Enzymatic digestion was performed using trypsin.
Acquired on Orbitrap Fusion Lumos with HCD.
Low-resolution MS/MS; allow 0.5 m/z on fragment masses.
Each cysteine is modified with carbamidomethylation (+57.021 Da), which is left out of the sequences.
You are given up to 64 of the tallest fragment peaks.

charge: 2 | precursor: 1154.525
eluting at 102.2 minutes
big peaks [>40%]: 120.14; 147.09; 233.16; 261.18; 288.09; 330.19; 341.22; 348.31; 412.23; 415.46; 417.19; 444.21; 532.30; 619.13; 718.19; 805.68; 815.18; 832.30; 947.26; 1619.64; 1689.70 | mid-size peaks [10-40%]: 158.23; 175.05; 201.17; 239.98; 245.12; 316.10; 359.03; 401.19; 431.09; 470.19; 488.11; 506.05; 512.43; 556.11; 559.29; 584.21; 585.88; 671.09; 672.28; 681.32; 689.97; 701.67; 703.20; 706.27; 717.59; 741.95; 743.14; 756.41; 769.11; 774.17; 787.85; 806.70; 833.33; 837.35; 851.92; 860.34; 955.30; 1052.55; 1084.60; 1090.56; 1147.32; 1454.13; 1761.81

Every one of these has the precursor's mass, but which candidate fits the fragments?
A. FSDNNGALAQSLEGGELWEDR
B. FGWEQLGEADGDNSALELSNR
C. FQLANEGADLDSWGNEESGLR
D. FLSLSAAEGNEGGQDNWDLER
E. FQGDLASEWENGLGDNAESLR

Option D, FLSLSAAEGNEGGQDNWDLER. How many b and y ions does each candidate match? 5 for A, 6 for B, 5 for C, 11 for D and 3 for E.

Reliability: confident
Identified fragments:
158.23 y1-NH3
175.05 y1
233.16 a2
261.18 b2
330.19 b3-H2O
348.31 b3
417.19 y3
532.30 y4
619.13 b6
672.28 b7-H2O
718.19 y5
832.30 y6
833.33 y6 13C
947.26 y7
1689.70 y15